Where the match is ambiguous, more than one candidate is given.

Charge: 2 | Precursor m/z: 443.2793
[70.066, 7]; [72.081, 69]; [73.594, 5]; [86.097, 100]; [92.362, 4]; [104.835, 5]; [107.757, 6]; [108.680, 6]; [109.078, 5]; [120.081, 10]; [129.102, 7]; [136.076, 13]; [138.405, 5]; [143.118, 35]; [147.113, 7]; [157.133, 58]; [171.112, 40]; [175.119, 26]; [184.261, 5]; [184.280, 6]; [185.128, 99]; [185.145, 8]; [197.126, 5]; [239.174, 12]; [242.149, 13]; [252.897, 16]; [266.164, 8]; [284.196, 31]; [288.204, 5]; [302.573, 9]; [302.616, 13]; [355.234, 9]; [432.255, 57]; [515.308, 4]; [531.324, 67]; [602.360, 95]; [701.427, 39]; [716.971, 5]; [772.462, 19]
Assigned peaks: [(175.119, "y1"), (288.204, "y2"), (432.255, "y4"), (531.324, "y5"), (266.164, "y5++"), (602.360, "y6"), (701.427, "y7"), (772.462, "y8"), (185.128, "b2"), (284.196, "b3"), (355.234, "b4"), (157.133, "a2"), (143.118, "internal AV-CO"), (171.112, "internal AV"), (242.149, "internal AVA"), (72.081, "V immonium"), (86.097, "L/I immonium")]
ID: LAVAVGSLR (prob. 99%)
PTMs: none
Chemical formula: C39H72N12O11
Theoretical neutral mass: 884.5444 Da
Mass error: -0.3 ppm
Intensity explained: 82%
Backbone bonds with an ion: 7 of 8
Protein's organism: Aspergillus brasiliensis

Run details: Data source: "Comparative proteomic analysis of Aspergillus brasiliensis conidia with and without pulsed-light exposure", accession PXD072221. The sample derives from Aspergillus brasiliensis CBS 101740. Protein digestion was performed with trypsin. Instrument used: Q Exactive HF.